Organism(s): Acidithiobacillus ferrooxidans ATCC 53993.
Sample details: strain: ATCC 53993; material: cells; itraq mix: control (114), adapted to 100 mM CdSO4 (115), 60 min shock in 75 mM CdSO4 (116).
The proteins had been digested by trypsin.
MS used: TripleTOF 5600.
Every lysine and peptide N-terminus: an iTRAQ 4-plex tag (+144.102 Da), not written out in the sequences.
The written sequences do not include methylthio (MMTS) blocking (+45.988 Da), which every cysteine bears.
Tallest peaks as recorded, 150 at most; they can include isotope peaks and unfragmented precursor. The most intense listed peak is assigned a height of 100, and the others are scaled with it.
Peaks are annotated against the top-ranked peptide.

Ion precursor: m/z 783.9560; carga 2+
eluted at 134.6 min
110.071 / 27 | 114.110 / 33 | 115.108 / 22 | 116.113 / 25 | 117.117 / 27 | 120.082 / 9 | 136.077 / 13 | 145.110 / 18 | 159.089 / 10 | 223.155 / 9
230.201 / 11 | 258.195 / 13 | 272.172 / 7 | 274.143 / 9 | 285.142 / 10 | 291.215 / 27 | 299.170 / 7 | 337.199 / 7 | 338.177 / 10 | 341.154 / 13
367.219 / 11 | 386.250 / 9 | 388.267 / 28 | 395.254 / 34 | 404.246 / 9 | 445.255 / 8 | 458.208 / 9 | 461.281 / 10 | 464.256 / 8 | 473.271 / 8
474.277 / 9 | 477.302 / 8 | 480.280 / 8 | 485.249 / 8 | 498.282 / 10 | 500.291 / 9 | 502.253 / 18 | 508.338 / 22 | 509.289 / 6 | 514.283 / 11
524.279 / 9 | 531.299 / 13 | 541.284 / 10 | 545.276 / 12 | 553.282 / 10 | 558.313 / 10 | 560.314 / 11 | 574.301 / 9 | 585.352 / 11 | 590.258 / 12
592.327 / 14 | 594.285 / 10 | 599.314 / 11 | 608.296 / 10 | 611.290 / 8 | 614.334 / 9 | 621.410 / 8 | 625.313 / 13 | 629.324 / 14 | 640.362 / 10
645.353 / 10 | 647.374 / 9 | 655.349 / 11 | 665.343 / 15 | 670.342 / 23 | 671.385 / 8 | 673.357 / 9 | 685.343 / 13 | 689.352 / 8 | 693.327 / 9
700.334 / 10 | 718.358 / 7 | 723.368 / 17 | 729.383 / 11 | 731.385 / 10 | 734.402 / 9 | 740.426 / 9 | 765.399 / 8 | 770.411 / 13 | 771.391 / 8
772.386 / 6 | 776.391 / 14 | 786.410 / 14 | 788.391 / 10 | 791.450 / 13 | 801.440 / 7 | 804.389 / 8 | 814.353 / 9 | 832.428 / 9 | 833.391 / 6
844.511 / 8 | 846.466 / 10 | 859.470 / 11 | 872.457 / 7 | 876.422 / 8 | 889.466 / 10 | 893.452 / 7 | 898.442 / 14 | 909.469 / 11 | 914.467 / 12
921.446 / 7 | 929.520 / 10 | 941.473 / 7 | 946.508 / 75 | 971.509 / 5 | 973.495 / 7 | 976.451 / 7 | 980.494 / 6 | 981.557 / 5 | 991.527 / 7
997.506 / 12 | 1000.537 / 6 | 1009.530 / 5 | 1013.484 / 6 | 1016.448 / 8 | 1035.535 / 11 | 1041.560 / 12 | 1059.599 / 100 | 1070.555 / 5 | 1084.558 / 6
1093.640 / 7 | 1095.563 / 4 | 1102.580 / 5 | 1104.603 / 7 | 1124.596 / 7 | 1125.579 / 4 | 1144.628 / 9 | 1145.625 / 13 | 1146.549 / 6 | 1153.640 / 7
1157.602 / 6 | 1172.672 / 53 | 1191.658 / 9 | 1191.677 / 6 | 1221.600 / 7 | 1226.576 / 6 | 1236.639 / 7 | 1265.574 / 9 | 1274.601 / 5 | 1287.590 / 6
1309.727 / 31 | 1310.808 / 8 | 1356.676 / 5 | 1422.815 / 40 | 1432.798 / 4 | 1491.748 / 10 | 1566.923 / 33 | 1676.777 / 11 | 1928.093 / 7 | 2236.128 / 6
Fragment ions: imm(H) (110.071) | reporter (114.110) | reporter (115.108) | reporter (116.113) | reporter (117.117) | intact tag (145.110) | a1 (230.201) | b1 (258.195) | b2 (395.254) | y8^2+ (445.255) | b3 (508.338) | b4 (621.410) | y8-NH3 (872.457) | y9 (946.508) | y10 (1059.599) | b9 (1093.640) | y11 (1172.672) | y12 (1309.727) | prec (1566.923)
Top hit: LHILGLMNGVLSR - 0.90
Mods: only the fixed ones
Chemical formula: C67[13C]3H123N20[15N]O17S
Mass error: -14.2 ppm
Share of listed intensity explained: 31%
Measured neutral mass: 1565.897 Da